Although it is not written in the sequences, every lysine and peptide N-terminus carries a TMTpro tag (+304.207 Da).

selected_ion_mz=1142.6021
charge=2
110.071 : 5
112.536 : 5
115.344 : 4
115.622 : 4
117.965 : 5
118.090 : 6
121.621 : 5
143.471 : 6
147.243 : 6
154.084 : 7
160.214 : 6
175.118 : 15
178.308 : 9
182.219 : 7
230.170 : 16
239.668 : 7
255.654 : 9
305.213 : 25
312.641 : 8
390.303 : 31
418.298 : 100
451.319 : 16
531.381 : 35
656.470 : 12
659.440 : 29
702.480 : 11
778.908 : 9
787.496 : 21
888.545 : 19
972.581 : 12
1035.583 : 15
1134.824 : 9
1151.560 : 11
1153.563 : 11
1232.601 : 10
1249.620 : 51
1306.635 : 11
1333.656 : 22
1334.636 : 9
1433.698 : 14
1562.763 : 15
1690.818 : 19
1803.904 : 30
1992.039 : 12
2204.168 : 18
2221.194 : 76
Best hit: ILQQTM(ox)PPEQSFFLER
Confidence: highly likely, 90%
PTMs: oxidation on M6 | Molecular formula: C97[13C]7H163N23[15N]2O30S | Mass error: +0.1 ppm | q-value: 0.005 | Protein: Mitochondrial genome maintenance exonuclease 1 (Mgme1, Q9CXC3) | Neutral mass: 2283.190 Da
Fragment assignments: y1 at 175.118, cleaved tag at 305.213, a1 at 390.303, b1 at 418.298, b2 at 531.381, b3 at 659.440, b4 at 787.496, b5 at 888.545, b6 at 1035.583, y10-NH3 at 1232.601, y10 at 1249.620, y12-CH4SO at 1433.698

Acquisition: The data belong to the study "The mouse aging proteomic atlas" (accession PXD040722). The origin of the sample is Mus musculus. Recorded for this sample: strain: C57BL/6J; genotype: wild type; mixed in run: ages 6, 15, 24 and 30 months. The protein sample was treated with trypsin for digestion. Instrument of acquisition: Orbitrap Fusion Lumos.